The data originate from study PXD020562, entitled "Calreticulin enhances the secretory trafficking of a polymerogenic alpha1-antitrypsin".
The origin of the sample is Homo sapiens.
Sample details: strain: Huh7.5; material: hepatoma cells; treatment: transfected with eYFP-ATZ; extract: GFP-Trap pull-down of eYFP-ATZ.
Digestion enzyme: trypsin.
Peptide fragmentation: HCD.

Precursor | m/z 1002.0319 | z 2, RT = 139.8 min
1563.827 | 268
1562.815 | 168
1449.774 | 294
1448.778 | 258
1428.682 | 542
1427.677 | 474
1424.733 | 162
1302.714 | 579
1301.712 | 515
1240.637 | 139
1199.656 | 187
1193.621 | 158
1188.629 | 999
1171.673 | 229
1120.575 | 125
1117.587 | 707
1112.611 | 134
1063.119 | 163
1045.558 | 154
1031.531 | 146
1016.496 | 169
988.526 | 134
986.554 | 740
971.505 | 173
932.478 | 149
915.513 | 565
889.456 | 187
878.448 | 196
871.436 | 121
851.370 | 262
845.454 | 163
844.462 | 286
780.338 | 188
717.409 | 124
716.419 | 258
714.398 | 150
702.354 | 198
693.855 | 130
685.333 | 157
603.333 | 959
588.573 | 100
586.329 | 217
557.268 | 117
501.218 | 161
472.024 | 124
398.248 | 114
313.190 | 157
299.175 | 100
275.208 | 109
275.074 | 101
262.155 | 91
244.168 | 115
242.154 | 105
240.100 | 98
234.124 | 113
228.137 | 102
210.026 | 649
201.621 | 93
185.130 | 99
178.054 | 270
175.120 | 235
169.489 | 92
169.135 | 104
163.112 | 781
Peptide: ALQQNFLAMAAQLPMSIR
Chance of being right: 0.99
PTMs: none
Formula: C88H147N25O24S2
Monoisotopic mass: 2002.0492 Da
Intensity explained: 47%
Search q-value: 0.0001
Source protein: AT-rich interactive domain-containing protein 3A (ARID3A, Q99856)
Residues: 477-494
Precursor neutral mass: 2002.049 Da
Identified fragments: 175.120 [y1]; 185.130 [b2]; 313.190 [b3]; 603.333 [y5]; 685.333 [b6-NH3]; 702.354 [b6]; 716.419 [y6]; 844.462 [y7]; 915.513 [y8]; 986.554 [y9]; 1117.587 [y10]; 1188.629 [y11]; 1301.712 [y12]; 1302.714 [y12 iso1]; 1448.778 [y13]; 1449.774 [y13 iso1]; 1562.815 [y14]; 1563.827 [y14 iso1]